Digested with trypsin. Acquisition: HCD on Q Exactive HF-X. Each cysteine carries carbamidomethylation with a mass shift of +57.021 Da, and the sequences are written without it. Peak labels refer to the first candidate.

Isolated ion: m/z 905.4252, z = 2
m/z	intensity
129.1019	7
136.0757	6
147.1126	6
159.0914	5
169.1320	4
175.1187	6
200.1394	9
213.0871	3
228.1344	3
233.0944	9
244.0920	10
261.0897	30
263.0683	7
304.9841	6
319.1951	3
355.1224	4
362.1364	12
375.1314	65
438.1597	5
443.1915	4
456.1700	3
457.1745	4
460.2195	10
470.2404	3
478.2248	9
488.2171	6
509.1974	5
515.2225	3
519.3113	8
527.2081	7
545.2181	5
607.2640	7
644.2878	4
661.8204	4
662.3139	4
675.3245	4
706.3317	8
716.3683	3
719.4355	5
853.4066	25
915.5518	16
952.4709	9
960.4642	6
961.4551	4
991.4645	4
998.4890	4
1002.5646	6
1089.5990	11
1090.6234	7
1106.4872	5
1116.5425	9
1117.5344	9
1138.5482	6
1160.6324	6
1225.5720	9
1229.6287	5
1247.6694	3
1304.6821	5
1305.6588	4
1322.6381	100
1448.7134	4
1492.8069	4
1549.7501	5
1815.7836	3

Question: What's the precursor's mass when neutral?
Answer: That works out to 1808.836 Da: (m/z − 1.00728) × 2.

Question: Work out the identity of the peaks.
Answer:
175.1187 → y1
478.2248 → y4
607.2640 → y5
706.3317 → y6
853.4066 → y7
952.4709 → y8
1138.5482 → y9
1225.5720 → y10
1322.6381 → y11
661.8204 → y11++
1549.7501 → y13
261.0897 → b2
375.1314 → b3
488.2171 → b4
460.2195 → y4-H2O
233.0944 → a2
200.1394 → internal NL-CO
228.1344 → internal NL
244.0920 → internal EN
470.2404 → internal PSWV
159.0914 → W immonium

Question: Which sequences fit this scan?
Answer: MENLPSWVFVESSER
Est. probability: 0.99
Could also be: none in contention

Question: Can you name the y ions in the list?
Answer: y1, y4, y5, y6, y7, y8, y9, y10, y11 and y13.

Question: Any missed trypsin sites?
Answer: Zero.

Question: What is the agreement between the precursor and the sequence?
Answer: The theoretical m/z is 905.4274, which gives an error of -2.5 ppm.

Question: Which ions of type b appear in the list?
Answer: b2, b3 and b4.